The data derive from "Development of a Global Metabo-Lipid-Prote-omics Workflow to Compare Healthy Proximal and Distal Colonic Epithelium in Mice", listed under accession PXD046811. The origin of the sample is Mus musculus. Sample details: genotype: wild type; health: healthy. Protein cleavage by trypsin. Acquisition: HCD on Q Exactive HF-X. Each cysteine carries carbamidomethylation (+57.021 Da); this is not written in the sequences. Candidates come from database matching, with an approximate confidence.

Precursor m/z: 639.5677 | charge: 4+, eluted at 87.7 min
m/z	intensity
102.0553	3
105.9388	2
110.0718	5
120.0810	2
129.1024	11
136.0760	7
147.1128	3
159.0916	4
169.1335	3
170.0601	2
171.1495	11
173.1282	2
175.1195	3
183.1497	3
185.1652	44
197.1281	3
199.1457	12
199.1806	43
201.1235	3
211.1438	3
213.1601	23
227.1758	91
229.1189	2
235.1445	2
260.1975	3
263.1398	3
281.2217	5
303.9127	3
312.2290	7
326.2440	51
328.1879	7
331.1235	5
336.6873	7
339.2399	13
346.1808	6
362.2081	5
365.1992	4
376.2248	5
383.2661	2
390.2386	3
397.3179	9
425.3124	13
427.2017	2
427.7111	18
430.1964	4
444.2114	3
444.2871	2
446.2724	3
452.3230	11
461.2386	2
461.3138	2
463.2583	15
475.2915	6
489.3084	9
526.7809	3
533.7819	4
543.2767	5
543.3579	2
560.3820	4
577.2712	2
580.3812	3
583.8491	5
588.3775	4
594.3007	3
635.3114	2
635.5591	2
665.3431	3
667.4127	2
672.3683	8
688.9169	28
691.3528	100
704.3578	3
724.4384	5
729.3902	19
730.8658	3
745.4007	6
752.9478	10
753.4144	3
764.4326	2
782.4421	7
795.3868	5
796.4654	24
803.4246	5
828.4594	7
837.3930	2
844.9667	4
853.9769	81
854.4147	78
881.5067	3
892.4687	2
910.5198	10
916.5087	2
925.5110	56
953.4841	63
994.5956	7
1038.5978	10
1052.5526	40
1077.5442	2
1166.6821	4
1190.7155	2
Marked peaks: 147.1128 is y1 | 260.1975 is y2 | 704.3578 is y6 | 803.4246 is y7 | 916.5087 is y8 | 665.3431 is y11^2+ | 730.8658 is y12^2+ | 795.3868 is y13^2+ | 427.2017 is b7^2+ | 129.1024 is y1-18 | 635.3114 is precursor-17^4+ | 102.0553 is imm E | 110.0718 is imm H | 120.0810 is imm F | 159.0916 is imm W | 635.5591 is precursor-17^4+ isotope
Match: WKHEQGSIEMFEHLVNSNELK
Match probability: 0.90
Mods: none | Monoisotopic mass: 2554.2275 Da | Mass error: +5.6 ppm | Matched intensity: 5% | Cleavages seen: 9 of 20 | Species: Mus musculus
Probably co-isolated: VLDSGAPIKIPVGPETLGR, 3+, precursor 640.37. Ions: 175.1195 is y1 | 213.1601 is b2 | 328.1879 is b3 | 446.2724 is y4 | 543.2767 is b6 | 672.3683 is y6 | 729.3902 is y7 | 753.4144 is b8 | 828.4594 is y8 | 881.5067 is b9 | 925.5110 is y9 | 994.5956 is b10 | 1038.5978 is y10 | 1166.6821 is y11 | 1190.7155 is b12